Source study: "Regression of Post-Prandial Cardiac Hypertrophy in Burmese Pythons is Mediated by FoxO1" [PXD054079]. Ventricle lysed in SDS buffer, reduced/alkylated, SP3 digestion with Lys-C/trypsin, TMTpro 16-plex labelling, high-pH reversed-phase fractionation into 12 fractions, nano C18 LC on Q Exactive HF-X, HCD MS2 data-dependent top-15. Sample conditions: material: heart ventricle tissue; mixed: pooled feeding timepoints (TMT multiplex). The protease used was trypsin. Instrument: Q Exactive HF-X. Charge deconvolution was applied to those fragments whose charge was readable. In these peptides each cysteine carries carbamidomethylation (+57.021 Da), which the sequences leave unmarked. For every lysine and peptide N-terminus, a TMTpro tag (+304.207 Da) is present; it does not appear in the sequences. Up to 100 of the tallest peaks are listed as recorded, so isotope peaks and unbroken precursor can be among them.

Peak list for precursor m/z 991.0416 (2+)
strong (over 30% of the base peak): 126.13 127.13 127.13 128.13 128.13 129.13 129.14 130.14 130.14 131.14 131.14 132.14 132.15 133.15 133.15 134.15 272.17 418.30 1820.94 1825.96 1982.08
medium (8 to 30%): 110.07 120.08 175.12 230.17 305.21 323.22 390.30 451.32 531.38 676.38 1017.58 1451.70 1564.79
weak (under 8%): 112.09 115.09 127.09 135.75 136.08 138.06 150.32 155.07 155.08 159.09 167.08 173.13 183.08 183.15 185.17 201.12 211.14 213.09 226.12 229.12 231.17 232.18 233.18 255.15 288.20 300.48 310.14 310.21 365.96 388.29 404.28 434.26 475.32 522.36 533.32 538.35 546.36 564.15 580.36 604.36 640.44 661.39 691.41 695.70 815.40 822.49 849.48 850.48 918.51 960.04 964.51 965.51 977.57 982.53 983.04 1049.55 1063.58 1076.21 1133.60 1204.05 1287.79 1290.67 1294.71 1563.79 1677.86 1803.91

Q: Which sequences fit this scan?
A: {"LLCGTDVLESFAVPR": "99%"}

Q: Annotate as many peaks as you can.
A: immonium R-NH3 at 112.09; immonium F at 120.08; reporter at 126.13; reporter at 127.13; reporter at 127.13; reporter at 128.13; reporter at 128.13; reporter at 129.13; reporter at 129.14; reporter at 130.14; reporter at 130.14; reporter at 131.14; reporter at 131.14; reporter at 132.14; reporter at 132.15; reporter at 133.15; reporter at 133.15; reporter at 134.15; y1 at 175.12; y2-NH3 at 255.15; y2 at 272.17; intact tag at 305.21; a1 at 390.30; b1 at 418.30; b2 at 531.38; y6 at 676.38; b3 at 691.41; b5 at 849.48; y8 at 918.51; b6 at 964.51; b6 M+1 at 965.51; prec-NH3++ at 982.53; prec-NH3++ M+1 at 983.04; y9 at 1017.58; b7 at 1063.58; y12 at 1290.67; y14 at 1563.79

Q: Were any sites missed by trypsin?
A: No.

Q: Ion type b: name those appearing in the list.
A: b1, b2, b3, b5, b6 and b7.